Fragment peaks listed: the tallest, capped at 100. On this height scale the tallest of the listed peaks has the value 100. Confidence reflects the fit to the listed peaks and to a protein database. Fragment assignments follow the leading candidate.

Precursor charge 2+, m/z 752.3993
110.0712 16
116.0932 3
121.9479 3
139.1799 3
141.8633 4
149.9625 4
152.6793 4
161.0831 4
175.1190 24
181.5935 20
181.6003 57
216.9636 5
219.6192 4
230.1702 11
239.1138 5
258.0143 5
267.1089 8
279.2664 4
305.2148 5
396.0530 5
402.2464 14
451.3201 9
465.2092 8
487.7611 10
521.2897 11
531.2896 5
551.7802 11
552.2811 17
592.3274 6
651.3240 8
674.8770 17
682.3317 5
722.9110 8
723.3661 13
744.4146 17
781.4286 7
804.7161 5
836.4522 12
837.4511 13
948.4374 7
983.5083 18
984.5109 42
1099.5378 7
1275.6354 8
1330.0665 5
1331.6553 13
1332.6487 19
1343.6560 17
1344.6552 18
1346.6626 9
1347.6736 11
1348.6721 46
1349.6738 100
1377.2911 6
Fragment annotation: 175.1190 y1+ +R; 781.4286 y7+; 983.5083 y9+ +AM; 521.2897 b2+ +(tmtpro)-ES; 592.3274 b3+ +A; 723.3661 b4+ +M; 836.4522 b5+ +L; 651.3240 y6-NH3+; 110.0712 immonium H; 305.2148 intact tag
Putative IDs:
#1 (tmtpro)-ESAMLGAHLDR [99%]
PTMs: a TMTpro tag on the N-terminus; Monoisotopic mass: 1502.7836 Da; Precursor error: +0.3 ppm; Bond coverage: 5 of 10; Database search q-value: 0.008; Protein match: Transmembrane protein 74 (Tmem74, Q8BQU7); Protein positions: 220-230; Protein's organism: Mus musculus; Residues the ladder does not order: E1-S2, G6-D10

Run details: Biological source: Mus musculus. Experimental condition: material: liver; mixed channels: liver from 8 mouse strains (129S1/SvImJ, A/J, C57BL/6J, CAST/EiJ, NOD/ShiLtJ, NZO/HlLtJ, PWK/PhJ, WSB/EiJ). Cleavage enzyme: trypsin. Instrument used: Orbitrap Eclipse. Fragmentation used: HCD.